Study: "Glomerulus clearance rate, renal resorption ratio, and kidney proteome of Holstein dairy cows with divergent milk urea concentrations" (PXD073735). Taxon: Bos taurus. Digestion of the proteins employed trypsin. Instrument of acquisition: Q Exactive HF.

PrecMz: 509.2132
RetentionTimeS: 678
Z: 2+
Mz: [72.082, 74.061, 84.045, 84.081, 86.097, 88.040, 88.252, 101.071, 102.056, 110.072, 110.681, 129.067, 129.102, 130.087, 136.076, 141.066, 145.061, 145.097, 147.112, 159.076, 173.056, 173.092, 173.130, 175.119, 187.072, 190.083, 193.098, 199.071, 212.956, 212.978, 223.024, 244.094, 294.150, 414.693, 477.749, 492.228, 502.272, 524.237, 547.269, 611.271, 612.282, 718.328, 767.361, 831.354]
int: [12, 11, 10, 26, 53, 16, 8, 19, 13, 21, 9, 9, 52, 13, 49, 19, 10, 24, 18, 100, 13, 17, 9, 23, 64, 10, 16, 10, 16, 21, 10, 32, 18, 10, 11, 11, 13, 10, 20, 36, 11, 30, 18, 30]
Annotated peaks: 147.112 -> y1; 294.150 -> y2; 524.237 -> y4; 611.271 -> y5; 831.354 -> y7; 187.072 -> b2; 244.094 -> b3; 129.102 -> y1-H2O; 130.087 -> y1-NH3; 547.269 -> y5-CH4SO; 767.361 -> y7-CH4SO; 88.040 -> a1; 159.076 -> a2; 101.071 -> internal AG-CO; 129.067 -> internal AG; 74.061 -> immonium T; 84.045 -> immonium E-H2O; 84.081 -> immonium K-NH3; 102.056 -> immonium E; 136.076 -> immonium Y
Top hit: DAGYSTEM[Oxidation]K (prob. 99%)
Modified residues: oxidation on M8 | Elemental formula: C41H64N10O18S | Matched intensity: 59% | Bonds covered: 6 of 8 | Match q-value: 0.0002 | From protein: Mitochondrial enolase superfamily member 1 (ENOSF1, Q2KIA9) | Position in protein: 411-419 | Species: Bos taurus | Measured neutral mass: 1016.412 Da | Order taken from the database: D1-A2, T6-E7